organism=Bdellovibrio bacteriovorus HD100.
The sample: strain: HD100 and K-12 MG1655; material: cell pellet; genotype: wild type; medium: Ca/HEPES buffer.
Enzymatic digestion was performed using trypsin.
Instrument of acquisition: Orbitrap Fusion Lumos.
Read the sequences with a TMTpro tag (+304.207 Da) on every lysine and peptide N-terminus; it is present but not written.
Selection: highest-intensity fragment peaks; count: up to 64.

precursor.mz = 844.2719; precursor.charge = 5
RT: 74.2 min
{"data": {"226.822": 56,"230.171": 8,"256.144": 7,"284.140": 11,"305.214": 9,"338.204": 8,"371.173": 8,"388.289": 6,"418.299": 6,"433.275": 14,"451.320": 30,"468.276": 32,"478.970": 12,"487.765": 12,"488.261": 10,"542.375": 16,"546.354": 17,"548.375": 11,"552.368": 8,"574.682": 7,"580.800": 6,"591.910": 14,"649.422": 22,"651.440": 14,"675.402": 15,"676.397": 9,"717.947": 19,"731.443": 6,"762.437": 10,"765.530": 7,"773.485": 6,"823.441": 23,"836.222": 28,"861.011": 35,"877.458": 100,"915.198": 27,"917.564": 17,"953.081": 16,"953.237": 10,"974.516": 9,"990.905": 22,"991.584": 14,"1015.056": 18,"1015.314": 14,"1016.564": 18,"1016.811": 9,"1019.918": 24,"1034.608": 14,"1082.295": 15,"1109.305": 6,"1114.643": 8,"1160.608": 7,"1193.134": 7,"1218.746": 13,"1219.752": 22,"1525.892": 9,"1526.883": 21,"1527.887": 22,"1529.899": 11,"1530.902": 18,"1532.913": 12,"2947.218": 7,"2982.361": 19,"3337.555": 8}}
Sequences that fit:
#1 QLESDPWSNIENKYAIGTQHDVKVTK 99%
Modifications: only the fixed ones; Formula: C164[13C]28H306N40[15N]8O56; Theoretical neutral mass: 4216.3274 Da; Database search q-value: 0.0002; Protein's organism: Bdellovibrio bacteriovorus; Observed mass: 4216.323 Da
Fragment ions:
256.144: internal PW-CO
284.140: internal PW
305.214: intact tag
371.173: internal PWS
433.275: b1
451.320: y1
478.970: y7(3+)
542.375: y4(2+)
546.354: b2
552.368: y2
591.910: y5(2+)
649.422: y6(2+)
651.440: y3
675.402: b3
676.397: internal ENK
717.947: y7(2+)
762.437: b4
861.011: y10(2+)
877.458: b5
915.198: y16(3+)
917.564: y11(2+)
953.081: y12(2+)
974.516: b6
990.905: y18(3+)
1019.918: y19(3+)
1034.608: y13(2+)
1160.608: b7